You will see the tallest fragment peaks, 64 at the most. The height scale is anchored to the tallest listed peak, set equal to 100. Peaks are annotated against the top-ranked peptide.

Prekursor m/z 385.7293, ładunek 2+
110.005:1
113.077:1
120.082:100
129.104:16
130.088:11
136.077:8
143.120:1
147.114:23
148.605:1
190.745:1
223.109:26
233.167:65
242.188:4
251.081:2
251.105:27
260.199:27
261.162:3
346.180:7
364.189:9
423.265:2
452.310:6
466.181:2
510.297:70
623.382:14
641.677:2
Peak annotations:
- 147.11: y1
- 260.20: y2
- 423.27: y3
- 510.30: y4
- 623.38: y5
- 261.16: b2
- 129.10: y1-H2O
- 130.09: y1-NH3
- 242.19: y2-H2O
- 233.17: a2
- 223.11: int SY-CO
- 251.11: int SY
- 346.18: int ISY-H2O
- 364.19: int ISY
- 120.08: immonium F
- 136.08: immonium Y
Best match: FISYLK [85%] or FLSYIK [15%]
These differ only by I and L, which have the same mass.
PTMs: none; Elemental formula: C39H59N7O9; Monoisotopic mass: 769.4374 Da; Mass error: +8.6 ppm; Measured neutral mass: 769.444 Da; Order not shown by the fragments: none

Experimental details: Origin (species): Homo sapiens. Cleavage enzyme: trypsin. Fragmentation was done with HCD.